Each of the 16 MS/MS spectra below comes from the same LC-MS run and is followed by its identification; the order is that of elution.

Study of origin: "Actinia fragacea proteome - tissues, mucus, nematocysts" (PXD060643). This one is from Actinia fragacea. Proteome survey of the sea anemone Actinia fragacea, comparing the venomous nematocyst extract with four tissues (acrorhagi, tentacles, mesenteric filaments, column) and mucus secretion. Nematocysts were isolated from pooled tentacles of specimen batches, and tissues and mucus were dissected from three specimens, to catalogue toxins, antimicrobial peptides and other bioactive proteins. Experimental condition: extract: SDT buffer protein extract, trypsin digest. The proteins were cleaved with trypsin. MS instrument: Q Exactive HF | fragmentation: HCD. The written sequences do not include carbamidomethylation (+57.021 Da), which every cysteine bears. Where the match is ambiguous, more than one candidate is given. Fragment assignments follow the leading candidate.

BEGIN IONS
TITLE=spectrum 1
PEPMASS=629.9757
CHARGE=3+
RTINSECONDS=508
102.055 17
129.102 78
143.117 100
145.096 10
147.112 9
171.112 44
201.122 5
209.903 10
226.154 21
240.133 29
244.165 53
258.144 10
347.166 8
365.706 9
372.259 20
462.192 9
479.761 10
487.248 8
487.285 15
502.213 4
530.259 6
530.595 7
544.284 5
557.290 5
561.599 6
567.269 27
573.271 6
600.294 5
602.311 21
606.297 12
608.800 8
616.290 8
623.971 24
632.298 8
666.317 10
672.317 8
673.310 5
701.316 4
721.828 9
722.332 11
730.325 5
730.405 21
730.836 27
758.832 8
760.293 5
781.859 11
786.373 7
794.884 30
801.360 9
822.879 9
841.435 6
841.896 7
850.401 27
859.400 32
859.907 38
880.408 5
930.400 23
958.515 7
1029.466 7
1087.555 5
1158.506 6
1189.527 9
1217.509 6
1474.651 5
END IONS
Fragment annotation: y(1) +K 147.112 | y(2) +P 244.165 | y(3) +K 372.259 | y(4) +D 487.285 | y(5) +D 602.311 | y(6) +K 730.405 | y(6)^2+ 365.706 | y(8) +VE 958.515 | y(8)^2+ 479.761 | y(9) +E 1087.555 | y(9)^2+ 544.284 | y(10)^2+ +E 608.800 | y(11)^2+ +D 666.317 | y(12)^2+ +E 730.836 | y(13)^2+ +K 794.884 | y(13)^3+ 530.259 | y(14)^2+ +E 859.400 | y(14)^3+ 573.271 | y(15)^3+ +V 606.297 | b(2) +AV 171.112 | b(5) +EKE 557.290 | b(6) +D 672.317 | b(7) +E 801.360 | b(8) +E 930.400 | b(9) +V 1029.466 | b(10) +E 1158.506 | b(12)^2+ +KD 701.316 | b(13)^2+ +D 758.832 | b(14)^2+ +K 822.879 | y(1)-18 129.102 | y(2)-18 226.154 | y(7)-18 841.435 | y(10)-17^2+ 600.294 | y(12)-18^2+ 721.828 | y(13)-17^2+ 786.373 | y(14)-18^2+ 850.401 | a(2) 143.117 | parent-18^3+ 623.971 | internal-EK-18 240.133 | internal-EK 258.144 | internal-KDDK 487.248 | internal-EKED 502.213 | E immonium 102.055 | y(13)^3+ iso1 530.595 | y(12)-18^2+ iso1 722.332 | y(14)^2+ iso1 859.907
Putative peptide: AVEKEDEEVEKDDKPK
Est. probability: 99%
Next best: -
Modified residues: none | Molecular formula: C79H130N20O33 | Calculated monoisotopic mass: 1886.9109 Da | Share of listed intensity explained: 85% | Backbone bonds with an ion: 15 of 15

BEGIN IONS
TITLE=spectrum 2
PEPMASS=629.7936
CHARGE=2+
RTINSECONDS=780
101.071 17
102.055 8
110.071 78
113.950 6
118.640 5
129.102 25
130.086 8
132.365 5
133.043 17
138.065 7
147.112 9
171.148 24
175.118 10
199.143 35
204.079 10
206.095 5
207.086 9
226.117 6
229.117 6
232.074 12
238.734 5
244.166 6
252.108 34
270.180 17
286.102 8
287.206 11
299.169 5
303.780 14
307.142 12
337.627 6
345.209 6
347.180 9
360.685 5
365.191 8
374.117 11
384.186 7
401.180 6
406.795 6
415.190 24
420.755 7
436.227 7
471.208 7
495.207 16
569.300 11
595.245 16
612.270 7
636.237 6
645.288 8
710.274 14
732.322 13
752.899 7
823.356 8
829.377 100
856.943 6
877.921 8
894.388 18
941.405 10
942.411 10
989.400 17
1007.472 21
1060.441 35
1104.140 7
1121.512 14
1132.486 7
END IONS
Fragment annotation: y(1) +K 147.112 | y(2) +C 307.142 | y(5) +SNS 595.245 | y(6) +D 710.274 | y(7) +L 823.356 | y(8) +A 894.388 | y(9) +L 1007.472 | y(10) +N 1121.512 | b(2) +HN 252.108 | b(3) +L 365.191 | b(4) +A 436.227 | y(1)-18 129.102 | y(1)-17 130.086 | b(3)-18 347.180 | internal-NLA 299.169 | H immonium 110.071 | C(cam) immonium 133.043
Putative peptide: HNLALDSNSCK
Est. probability: 99%
Next best: -
Modified residues: only the fixed ones | Molecular formula: C50H83N17O19S | Calculated monoisotopic mass: 1257.5772 Da | Share of listed intensity explained: 34% | Backbone bonds with an ion: 8 of 10

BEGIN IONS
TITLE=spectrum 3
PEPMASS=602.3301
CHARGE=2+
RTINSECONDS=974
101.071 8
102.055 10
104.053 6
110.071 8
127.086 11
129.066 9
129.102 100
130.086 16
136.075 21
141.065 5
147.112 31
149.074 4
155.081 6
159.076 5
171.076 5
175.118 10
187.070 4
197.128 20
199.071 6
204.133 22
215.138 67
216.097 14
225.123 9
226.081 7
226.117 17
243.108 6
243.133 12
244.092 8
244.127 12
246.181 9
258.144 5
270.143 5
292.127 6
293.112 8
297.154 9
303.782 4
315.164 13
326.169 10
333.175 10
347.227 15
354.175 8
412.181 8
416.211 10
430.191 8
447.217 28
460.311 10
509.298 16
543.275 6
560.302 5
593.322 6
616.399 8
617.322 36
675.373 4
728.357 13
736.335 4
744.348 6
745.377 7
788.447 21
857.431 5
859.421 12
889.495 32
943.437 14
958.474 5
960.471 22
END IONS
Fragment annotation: y(1) +K 147.112 | y(2) +V 246.181 | y(3) +T 347.227 | y(4) +I 460.311 | y(6) +GV 616.399 | y(8) +GD 788.447 | y(9) +T 889.495 | y(10)^2+ +K 509.298 | b(2) +AD 187.070 | b(3) +K 315.164 | b(4) +T 416.211 | b(8) 744.348 | b(9) +I 857.431 | b(10) +T 958.474 | y(1)-18 129.102 | y(1)-17 130.086 | b(3)-18 297.154 | a(2) 159.076 | parent-18^2+ 593.322
Putative peptide: ADKTGDGVITVK
Est. probability: 99%
Next best: -
Modified residues: none | Molecular formula: C51H90N14O19 | Calculated monoisotopic mass: 1202.6507 Da | Share of listed intensity explained: 38% | Backbone bonds with an ion: 8 of 11

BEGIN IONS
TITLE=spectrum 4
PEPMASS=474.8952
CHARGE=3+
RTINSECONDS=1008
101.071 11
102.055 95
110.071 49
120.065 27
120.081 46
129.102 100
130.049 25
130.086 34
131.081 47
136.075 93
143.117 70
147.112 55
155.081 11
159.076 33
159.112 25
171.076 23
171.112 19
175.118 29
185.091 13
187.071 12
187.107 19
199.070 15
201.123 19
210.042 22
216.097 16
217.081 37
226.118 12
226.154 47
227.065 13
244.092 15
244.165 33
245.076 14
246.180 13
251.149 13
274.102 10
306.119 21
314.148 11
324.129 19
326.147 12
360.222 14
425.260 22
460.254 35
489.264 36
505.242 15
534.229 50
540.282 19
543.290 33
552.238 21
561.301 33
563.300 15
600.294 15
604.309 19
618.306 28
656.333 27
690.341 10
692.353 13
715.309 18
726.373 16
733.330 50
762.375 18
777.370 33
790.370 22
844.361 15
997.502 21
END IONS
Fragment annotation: y(1) +K 147.112 | y(2) +V 246.180 | y(3) +N 360.222 | y(4) +E 489.264 | y(5) +E 618.306 | y(6) +D 733.330 | b(2) +KP 226.154 | b(4) +SF 460.254 | b(5) +T 561.301 | b(6) +E 690.341 | y(1)-18 129.102 | y(1)-17 130.086 | y(5)-18 600.294 | y(7)-18 844.361 | b(5)-18 543.290 | E immonium 102.055 | F immonium 120.081
Putative peptide: KPSFTEDEENVK
Est. probability: 99%
Next best: -
Modified residues: none | Molecular formula: C61H95N15O24 | Calculated monoisotopic mass: 1421.6674 Da | Share of listed intensity explained: 37% | Backbone bonds with an ion: 9 of 11

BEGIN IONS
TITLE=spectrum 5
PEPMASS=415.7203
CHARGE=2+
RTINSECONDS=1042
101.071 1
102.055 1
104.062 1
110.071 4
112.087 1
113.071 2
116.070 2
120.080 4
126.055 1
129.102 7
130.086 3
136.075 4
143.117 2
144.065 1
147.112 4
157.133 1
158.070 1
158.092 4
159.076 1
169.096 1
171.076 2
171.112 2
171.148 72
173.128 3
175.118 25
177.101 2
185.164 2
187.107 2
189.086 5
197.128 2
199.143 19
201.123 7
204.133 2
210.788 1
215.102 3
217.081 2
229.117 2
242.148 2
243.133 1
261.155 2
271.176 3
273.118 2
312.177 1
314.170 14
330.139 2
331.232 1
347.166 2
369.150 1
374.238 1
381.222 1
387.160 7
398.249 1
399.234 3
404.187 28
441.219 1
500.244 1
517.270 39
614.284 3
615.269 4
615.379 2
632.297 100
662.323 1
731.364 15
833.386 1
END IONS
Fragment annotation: y(1) +R 175.118 | y(3) +GD 347.166 | y(4) +G 404.187 | y(5) +I 517.270 | y(6) +D 632.297 | y(7) +V 731.364 | b(2) +VV 199.143 | b(3) +D 314.170 | y(1)-17 158.092 | y(2)-17 273.118 | y(3)-17 330.139 | y(4)-17 387.160 | y(5)-17 500.244 | y(6)-18 614.284 | y(6)-17 615.269 | a(2) 171.148 | internal-IG-28 143.117 | internal-IG 171.112 | internal-VD-28 187.107 | internal-DI-28 201.123 | internal-VD 215.102 | internal-DI 229.117 | R-17 immonium 112.087
Putative peptide: VVDIGGDR
Est. probability: 99%
Next best: -
Modified residues: none | Molecular formula: C34H59N11O13 | Calculated monoisotopic mass: 829.4294 Da | Share of listed intensity explained: 81% | Backbone bonds with an ion: 6 of 7

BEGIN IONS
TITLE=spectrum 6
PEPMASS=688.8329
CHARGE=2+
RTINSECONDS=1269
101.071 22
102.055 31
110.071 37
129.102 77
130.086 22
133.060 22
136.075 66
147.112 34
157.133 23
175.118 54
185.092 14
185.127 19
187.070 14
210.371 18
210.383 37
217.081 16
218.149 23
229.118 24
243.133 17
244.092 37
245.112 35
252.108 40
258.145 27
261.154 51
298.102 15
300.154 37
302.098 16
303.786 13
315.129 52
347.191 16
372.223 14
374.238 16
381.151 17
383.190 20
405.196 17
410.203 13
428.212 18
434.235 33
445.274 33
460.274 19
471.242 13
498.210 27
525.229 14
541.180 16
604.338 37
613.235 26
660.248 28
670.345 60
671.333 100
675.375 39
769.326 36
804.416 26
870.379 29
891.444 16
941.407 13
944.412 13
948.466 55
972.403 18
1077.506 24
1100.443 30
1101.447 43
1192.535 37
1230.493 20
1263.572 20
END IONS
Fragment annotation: y(1) +R 175.118 | y(4) +ATS 434.235 | y(6) +AV 604.338 | y(7) +A 675.375 | y(8) +E 804.416 | y(9) +S 891.444 | y(10) +G 948.466 | y(11) +E 1077.506 | y(12) +D 1192.535 | y(13) +A 1263.572 | b(2) +IA 185.127 | b(3) +D 300.154 | a(2) 157.133 | internal-DEG 302.098 | E immonium 102.055
Putative peptide: IADEGSEAAVATSR
Est. probability: 99%
Next best: -
Modified residues: none | Molecular formula: C55H93N17O24 | Calculated monoisotopic mass: 1375.6579 Da | Share of listed intensity explained: 25% | Backbone bonds with an ion: 10 of 13

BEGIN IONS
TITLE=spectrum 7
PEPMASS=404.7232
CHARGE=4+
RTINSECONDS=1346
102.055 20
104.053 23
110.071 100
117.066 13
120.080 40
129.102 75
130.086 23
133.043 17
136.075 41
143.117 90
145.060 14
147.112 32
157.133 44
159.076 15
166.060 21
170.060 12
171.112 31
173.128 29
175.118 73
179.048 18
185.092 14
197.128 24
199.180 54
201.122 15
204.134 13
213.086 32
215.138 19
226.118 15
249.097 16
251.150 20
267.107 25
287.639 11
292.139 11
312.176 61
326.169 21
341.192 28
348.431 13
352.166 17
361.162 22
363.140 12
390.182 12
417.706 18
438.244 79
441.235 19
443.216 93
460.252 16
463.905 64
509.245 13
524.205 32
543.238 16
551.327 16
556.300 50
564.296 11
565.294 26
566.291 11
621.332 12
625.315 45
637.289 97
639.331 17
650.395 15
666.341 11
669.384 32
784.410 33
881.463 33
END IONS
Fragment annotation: y(1) +R 175.118 | y(2) +H 312.176 | y(3) +M 443.216 | y(4) +L 556.300 | y(5) +L 669.384 | y(6) +D 784.410 | y(7) +P 881.463 | y(7)^2+ 441.235 | y(11)^3+ 463.905 | a(2) 199.180 | internal-PDL 326.169 | internal-HENK 509.245 | E immonium 102.055 | M immonium 104.053 | H immonium 110.071
Putative peptide: LLHENKPDLLMHR
Est. probability: 99%
Next best: -
Modified residues: none | Molecular formula: C71H118N22O19S | Calculated monoisotopic mass: 1614.8664 Da | Share of listed intensity explained: 35% | Backbone bonds with an ion: 8 of 12

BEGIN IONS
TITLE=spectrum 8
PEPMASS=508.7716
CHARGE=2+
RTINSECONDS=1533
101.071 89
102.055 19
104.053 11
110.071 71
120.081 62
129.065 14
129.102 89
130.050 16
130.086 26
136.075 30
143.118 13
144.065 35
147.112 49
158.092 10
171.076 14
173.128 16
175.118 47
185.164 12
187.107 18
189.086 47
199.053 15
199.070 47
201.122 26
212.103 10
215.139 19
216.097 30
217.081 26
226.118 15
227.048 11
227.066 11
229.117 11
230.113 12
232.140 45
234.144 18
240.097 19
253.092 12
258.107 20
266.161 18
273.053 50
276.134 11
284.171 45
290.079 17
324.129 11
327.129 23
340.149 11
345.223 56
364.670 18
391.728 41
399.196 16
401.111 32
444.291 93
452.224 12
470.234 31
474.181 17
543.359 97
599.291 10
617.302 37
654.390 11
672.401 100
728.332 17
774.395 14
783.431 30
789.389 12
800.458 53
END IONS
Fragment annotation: y(1) +R 175.118 | y(2) +G 232.140 | y(3) +I 345.223 | y(4) +V 444.291 | y(5) +V 543.359 | y(6) +E 672.401 | y(7) +Q 800.458 | b(2) +DT 217.081 | b(4) +QE 474.181 | y(1)-17 158.092 | y(6)-18 654.390 | y(7)-17 783.431 | y(7)-18^2+ 391.728 | b(2)-18 199.070 | b(3)-18 327.129 | a(2) 189.086 | Q immonium 101.071 | E immonium 102.055
Putative peptide: DTQEVVIGR
Est. probability: 99%
Next best: -
Modified residues: none | Molecular formula: C42H73N13O16 | Calculated monoisotopic mass: 1015.5298 Da | Share of listed intensity explained: 44% | Backbone bonds with an ion: 7 of 8

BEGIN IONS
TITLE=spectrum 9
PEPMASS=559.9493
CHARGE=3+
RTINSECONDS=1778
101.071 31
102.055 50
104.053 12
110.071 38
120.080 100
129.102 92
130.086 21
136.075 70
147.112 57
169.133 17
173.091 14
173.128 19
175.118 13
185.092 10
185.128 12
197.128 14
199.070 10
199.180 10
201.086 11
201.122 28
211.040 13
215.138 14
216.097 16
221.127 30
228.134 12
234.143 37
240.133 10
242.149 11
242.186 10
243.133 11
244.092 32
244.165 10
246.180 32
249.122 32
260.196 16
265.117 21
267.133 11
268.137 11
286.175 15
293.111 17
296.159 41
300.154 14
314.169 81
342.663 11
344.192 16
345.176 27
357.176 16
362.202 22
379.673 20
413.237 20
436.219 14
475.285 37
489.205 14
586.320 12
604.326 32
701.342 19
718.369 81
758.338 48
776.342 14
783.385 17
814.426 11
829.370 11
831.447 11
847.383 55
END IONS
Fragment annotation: y(1) +K 147.112 | y(2) +S 234.143 | y(3) +Q 362.202 | y(4) +L 475.285 | y(5) +E 604.326 | y(6) +N 718.369 | y(7) +L 831.447 | b(2) +IK 242.186 | b(6) 776.342 | b(7) +A 847.383 | y(1)-18 129.102 | y(1)-17 130.086 | y(3)-18 344.192 | y(3)-17 345.176 | y(3)-17^2+ 173.091 | y(5)-18 586.320 | y(6)-17 701.342 | y(7)-17 814.426 | b(6)-18 758.338 | b(6)-18^2+ 379.673 | b(7)-64 783.385 | b(7)-18 829.370 | internal-EAL-18 296.159 | internal-EAL 314.169 | internal-LNE 357.176 | Q immonium 101.071 | E immonium 102.055 | M immonium 104.053
Putative peptide: IKEM[Oxidation]EEALNELQSK
Est. probability: 99%
Next best: -
Modified residues: oxidation on M4 | Molecular formula: C70H120N18O27S | Calculated monoisotopic mass: 1676.8291 Da | Share of listed intensity explained: 55% | Backbone bonds with an ion: 9 of 13

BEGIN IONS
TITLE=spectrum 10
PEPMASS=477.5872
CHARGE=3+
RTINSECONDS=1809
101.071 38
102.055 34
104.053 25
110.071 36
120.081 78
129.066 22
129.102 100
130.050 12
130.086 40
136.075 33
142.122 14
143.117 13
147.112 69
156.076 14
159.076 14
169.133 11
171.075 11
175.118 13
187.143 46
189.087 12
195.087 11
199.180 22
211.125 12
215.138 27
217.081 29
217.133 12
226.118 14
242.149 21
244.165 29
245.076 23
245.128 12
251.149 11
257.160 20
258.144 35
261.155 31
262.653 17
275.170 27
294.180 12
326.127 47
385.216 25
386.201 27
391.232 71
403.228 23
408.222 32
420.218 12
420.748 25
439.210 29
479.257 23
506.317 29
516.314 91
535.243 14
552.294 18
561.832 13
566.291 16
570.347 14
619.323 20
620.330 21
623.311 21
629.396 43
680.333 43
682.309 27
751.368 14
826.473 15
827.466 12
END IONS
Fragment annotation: y(1) +K 147.112 | y(2) +Q 275.170 | y(3) +Q 403.228 | y(4) +L 516.314 | y(5) +L 629.396 | b(2) +LT 215.138 | y(1)-18 129.102 | y(1)-17 130.086 | y(2)-18 257.160 | y(2)-17 258.144 | y(3)-18 385.216 | y(3)-17 386.201 | y(7)-18 826.473 | y(7)-17 827.466 | a(2) 187.143 | Q immonium 101.071 | E immonium 102.055
Putative peptide: LTDEQNTLLQQK
Est. probability: 99%
Next best: -
Modified residues: none | Molecular formula: C60H103N17O23 | Calculated monoisotopic mass: 1429.7413 Da | Share of listed intensity explained: 39% | Backbone bonds with an ion: 6 of 11

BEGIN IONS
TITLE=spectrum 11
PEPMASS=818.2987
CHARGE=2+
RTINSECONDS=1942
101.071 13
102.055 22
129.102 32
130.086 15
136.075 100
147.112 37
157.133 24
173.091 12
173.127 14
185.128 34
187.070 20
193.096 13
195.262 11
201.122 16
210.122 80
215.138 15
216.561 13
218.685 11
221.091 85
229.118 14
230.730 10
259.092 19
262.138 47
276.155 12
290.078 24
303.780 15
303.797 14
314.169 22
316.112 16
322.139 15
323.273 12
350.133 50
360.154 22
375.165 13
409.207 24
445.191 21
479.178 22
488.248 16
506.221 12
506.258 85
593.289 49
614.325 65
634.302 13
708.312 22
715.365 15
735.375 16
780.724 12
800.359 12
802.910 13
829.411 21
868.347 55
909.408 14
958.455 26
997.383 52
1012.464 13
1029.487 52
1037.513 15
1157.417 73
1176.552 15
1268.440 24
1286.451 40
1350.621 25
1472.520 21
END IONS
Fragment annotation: y(1) +K 147.112 | y(2) +D 262.138 | y(3) +F 409.207 | y(4) +P 506.258 | y(5) +S 593.289 | y(6) +D 708.312 | y(7) +C 868.347 | y(8) +E 997.383 | y(9) +C 1157.417 | y(10) +E 1286.451 | y(12) +GE 1472.520 | b(2) +YG 221.091 | b(3) +E 350.133 | b(4) +E 479.178 | y(1)-18 129.102 | y(1)-17 130.086 | y(4)-18 488.248 | y(10)-18 1268.440 | a(2) 193.096 | a(3) 322.139 | internal-GE 187.070 | internal-EE 259.092 | internal-EC 290.078 | internal-GEE 316.112 | internal-PFD 360.154 | E immonium 102.055 | Y immonium 136.075
Putative peptide: YGEECECDSPFDK
Est. probability: 99%
Next best: -
Modified residues: only the fixed ones | Molecular formula: C67H94N16O28S2 | Calculated monoisotopic mass: 1634.5865 Da | Share of listed intensity explained: 58% | Backbone bonds with an ion: 12 of 12

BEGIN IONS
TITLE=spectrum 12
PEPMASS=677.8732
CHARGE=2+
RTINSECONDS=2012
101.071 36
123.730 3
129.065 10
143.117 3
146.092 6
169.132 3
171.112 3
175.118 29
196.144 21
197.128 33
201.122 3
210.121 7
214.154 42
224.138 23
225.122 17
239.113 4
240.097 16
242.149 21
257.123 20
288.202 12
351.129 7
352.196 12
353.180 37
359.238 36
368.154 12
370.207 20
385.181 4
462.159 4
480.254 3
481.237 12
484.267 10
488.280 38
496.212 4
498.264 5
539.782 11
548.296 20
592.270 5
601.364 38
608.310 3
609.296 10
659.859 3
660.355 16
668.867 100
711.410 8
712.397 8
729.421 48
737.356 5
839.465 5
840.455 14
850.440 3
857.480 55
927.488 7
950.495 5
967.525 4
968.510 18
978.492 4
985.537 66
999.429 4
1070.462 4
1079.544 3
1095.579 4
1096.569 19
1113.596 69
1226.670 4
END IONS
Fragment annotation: y(1) +R 175.118 | y(2) +L 288.202 | y(3) +A 359.238 | y(4) +E 488.280 | y(5) +L 601.364 | y(6) +Q 729.421 | y(7) +Q 857.480 | y(8) +Q 985.537 | y(9) +Q 1113.596 | y(10) +L 1226.670 | b(2) +QL 242.149 | b(3) +Q 370.207 | b(4) +Q 498.264 | y(6)-18 711.410 | y(6)-17 712.397 | y(7)-18 839.465 | y(7)-17 840.455 | y(8)-18 967.525 | y(8)-17 968.510 | y(8)-18^2+ 484.267 | y(9)-18 1095.579 | y(9)-17 1096.569 | y(9)-18^2+ 548.296 | b(2)-18 224.138 | b(2)-17 225.122 | b(3)-18 352.196 | b(3)-17 353.180 | b(4)-18 480.254 | b(4)-17 481.237 | b(5)-18 608.310 | b(5)-17 609.296 | b(6)-17 737.356 | b(7)-17 850.440 | b(8)-18 978.492 | a(1) 101.071 | a(2) 214.154 | parent-18^2+ 668.867 | internal-QQ 257.123 | internal-QQQ 385.181
Putative peptide: QLQQQQLEALR
Est. probability: 99%
Next best: -
Modified residues: none | Molecular formula: C57H99N19O19 | Calculated monoisotopic mass: 1353.7365 Da | Share of listed intensity explained: 82% | Backbone bonds with an ion: 10 of 10

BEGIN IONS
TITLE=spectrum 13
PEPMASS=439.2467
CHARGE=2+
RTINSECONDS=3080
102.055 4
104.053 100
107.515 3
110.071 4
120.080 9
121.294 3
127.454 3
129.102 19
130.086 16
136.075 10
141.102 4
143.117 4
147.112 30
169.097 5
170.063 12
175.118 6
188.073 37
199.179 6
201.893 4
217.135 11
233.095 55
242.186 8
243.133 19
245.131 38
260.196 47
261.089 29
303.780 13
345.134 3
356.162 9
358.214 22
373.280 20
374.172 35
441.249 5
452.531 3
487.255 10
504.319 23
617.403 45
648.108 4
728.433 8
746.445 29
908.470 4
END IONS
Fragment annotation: y(1) +K 147.112 | y(2) +L 260.196 | y(3) +I 373.280 | y(4) +M 504.319 | y(5) +L 617.403 | y(6) +E 746.445 | b(2) +ME 261.089 | b(3) +L 374.172 | y(1)-18 129.102 | y(1)-17 130.086 | y(2)-18 242.186 | y(6)-18 728.433 | b(3)-18 356.162 | a(2) 233.095 | internal-LM-28 217.135 | internal-EL 243.133 | internal-LM 245.131 | internal-LMI 358.214 | internal-ELMI 487.255 | E immonium 102.055 | M immonium 104.053
Putative peptide: MELMILK
Est. probability: 99%
Next best: -
Modified residues: none | Molecular formula: C39H72N8O10S2 | Calculated monoisotopic mass: 876.4813 Da | Share of listed intensity explained: 80% | Backbone bonds with an ion: 6 of 6

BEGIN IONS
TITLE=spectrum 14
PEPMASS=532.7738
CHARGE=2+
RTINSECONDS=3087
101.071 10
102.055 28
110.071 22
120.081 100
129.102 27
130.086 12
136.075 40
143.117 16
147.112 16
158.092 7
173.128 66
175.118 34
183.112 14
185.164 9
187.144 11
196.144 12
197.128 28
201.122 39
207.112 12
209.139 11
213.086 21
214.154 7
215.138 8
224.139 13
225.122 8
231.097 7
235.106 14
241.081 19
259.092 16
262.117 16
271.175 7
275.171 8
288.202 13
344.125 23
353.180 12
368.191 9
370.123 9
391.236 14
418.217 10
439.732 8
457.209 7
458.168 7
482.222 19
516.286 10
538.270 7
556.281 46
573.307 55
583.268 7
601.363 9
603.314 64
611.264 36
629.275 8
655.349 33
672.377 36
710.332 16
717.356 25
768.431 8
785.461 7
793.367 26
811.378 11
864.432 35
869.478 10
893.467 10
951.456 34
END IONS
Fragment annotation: y(1) +K 147.112 | y(3) +ML 391.236 | y(5) +PD 603.314 | y(6) +N 717.356 | y(7) +F 864.432 | y(8) +S 951.456 | b(2) +LS 201.122 | y(1)-18 129.102 | y(1)-17 130.086 | b(2)-18 183.112 | a(2) 173.128 | internal-PDM 344.125 | internal-PDML 457.209 | internal-NPDM 458.168 | F immonium 120.081
Putative peptide: LSFNPDMLK
Est. probability: 99%
Next best: -
Modified residues: none | Molecular formula: C48H77N11O14S | Calculated monoisotopic mass: 1063.5372 Da | Share of listed intensity explained: 38% | Backbone bonds with an ion: 6 of 8

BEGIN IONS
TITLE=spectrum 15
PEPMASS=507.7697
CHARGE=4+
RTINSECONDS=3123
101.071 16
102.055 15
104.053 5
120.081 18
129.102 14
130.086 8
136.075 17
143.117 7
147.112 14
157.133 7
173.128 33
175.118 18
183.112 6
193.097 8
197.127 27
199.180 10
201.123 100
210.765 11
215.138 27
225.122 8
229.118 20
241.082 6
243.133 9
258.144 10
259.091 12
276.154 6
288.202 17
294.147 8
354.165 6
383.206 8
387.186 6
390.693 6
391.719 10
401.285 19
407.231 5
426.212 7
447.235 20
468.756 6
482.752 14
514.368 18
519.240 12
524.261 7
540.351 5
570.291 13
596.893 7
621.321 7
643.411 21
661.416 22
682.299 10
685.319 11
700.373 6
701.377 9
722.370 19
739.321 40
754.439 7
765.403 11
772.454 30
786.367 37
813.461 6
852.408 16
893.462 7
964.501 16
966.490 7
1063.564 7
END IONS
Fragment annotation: y(1) +K 147.112 | y(2) +E 276.154 | y(4) +NE 519.240 | y(5) +Y 682.299 | y(6) +G 739.321 | y(7) +L 852.408 | b(5) 524.261 | b(7) +IQ 765.403 | b(7)^2+ 383.206 | b(8) +Q 893.462 | b(8)^2+ 447.235 | b(9) +A 964.501 | b(9)^2+ 482.752 | b(10) +V 1063.564 | y(1)-18 129.102 | y(1)-17 130.086 | y(2)-18 258.144 | y(3)-18 387.186 | Q immonium 101.071 | E immonium 102.055 | M immonium 104.053 | Y immonium 136.075
Putative peptide: IMAHAIQQAVLLGYNEEK
Est. probability: 99%
Next best: -
Modified residues: none | Molecular formula: C90H146N24O27S | Calculated monoisotopic mass: 2027.0510 Da | Share of listed intensity explained: 30% | Backbone bonds with an ion: 11 of 17

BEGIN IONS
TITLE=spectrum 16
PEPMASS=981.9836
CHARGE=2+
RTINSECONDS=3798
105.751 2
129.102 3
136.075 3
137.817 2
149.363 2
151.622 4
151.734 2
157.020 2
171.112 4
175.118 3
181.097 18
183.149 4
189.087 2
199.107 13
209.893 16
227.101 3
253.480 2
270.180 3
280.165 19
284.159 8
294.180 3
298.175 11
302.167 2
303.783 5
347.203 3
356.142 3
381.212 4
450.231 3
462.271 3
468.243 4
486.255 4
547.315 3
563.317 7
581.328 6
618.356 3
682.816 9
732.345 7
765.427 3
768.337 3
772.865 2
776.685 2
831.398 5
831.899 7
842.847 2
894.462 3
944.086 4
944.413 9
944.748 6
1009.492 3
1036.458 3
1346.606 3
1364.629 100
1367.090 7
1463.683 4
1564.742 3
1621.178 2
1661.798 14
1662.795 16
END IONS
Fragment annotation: y(1) +R 175.118 | y(3) +AT 347.203 | y(5) +SL 547.315 | y(6) +A 618.356 | y(7) +F 765.427 | y(8) +E 894.462 | y(9) +D 1009.492 | y(12) +PEE 1364.629 | y(12)^2+ 682.816 | y(13) +V 1463.683 | y(13)^2+ 732.345 | y(14) +T 1564.742 | y(15) +P 1661.798 | y(15)^2+ 831.398 | b(2) +TS 189.087 | b(3) +I 302.167 | y(12)-18 1346.606 | b(3)-18 284.159 | b(4)-18 381.212 | b(6)-18 581.328 | internal-PT-28 171.112 | internal-PT-18 181.097 | internal-PT 199.107 | internal-PE 227.101 | internal-SIP-18 280.165 | internal-SIP 298.175 | internal-PEE 356.142 | y(15)^2+ iso1 831.899 | y(15) iso1 1662.795
Putative peptide: TSIPTVPEEDEFASLATR
Est. probability: 99%
Next best: -
Modified residues: none | Molecular formula: C85H135N21O32 | Calculated monoisotopic mass: 1961.9582 Da | Share of listed intensity explained: 71% | Backbone bonds with an ion: 12 of 17